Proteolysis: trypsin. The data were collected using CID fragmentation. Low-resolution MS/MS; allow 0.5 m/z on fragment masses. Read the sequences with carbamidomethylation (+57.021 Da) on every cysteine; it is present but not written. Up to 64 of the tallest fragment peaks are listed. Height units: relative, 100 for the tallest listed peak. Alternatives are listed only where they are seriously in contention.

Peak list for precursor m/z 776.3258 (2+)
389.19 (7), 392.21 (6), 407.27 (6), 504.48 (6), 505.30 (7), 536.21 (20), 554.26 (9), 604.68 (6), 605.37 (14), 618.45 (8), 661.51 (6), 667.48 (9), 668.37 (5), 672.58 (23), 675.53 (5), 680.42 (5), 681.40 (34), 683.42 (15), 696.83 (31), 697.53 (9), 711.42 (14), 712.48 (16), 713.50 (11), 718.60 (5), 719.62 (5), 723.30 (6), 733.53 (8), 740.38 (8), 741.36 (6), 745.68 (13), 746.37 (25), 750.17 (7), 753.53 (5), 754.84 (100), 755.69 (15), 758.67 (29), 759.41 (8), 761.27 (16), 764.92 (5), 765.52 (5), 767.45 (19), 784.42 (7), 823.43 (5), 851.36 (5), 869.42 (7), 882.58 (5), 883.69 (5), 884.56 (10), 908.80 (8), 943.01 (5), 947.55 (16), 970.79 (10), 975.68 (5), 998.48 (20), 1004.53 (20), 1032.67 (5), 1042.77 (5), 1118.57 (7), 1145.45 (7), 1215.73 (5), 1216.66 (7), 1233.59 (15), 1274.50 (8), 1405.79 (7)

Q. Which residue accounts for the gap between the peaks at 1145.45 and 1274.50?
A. The interval measures 129.05 and matches glutamate (E), residue mass 129.04.

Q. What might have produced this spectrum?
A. [Carbamyl]-FQDNGYTFEEMK
Est. probability: 85%

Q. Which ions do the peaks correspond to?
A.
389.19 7 y3-H2O
392.21 6 ?
407.27 6 y3
504.48 6 ?
505.30 7 ?
536.21 20 y4
554.26 9 ?
604.68 6 ?
605.37 14 b5
618.45 8 ?
661.51 6 ?
667.48 9 ?
668.37 5 ?
672.58 23 y11-H2O++
675.53 5 ?
680.42 5 ?
681.40 34 y11++
683.42 15 y5
696.83 31 ?
697.53 9 ?
711.42 14 ?
712.48 16 ?
713.50 11 ?
718.60 5 ?
719.62 5 ?
723.30 6 ?
733.53 8 ?
740.38 8 a6
741.36 6 ?
745.68 13 ?
746.37 25 ?
750.17 7 ?
753.53 5 ?
754.84 100 ?
755.69 15 ?
758.67 29 ?
759.41 8 ?
761.27 16 ?
764.92 5 ?
765.52 5 ?
767.45 19 ?
784.42 7 y6
823.43 5 ?
851.36 5 b7-H2O
869.42 7 b7
882.58 5 ?
883.69 5 ?
884.56 10 ?
908.80 8 ?
943.01 5 ?
947.55 16 y7
970.79 10 ?
975.68 5 ?
998.48 20 b8-H2O
1004.53 20 y8
1032.67 5 ?
1042.77 5 ?
1118.57 7 y9
1145.45 7 b9
1215.73 5 y10-H2O
1216.66 7 y10-NH3
1233.59 15 y10
1274.50 8 b10
1405.79 7 ?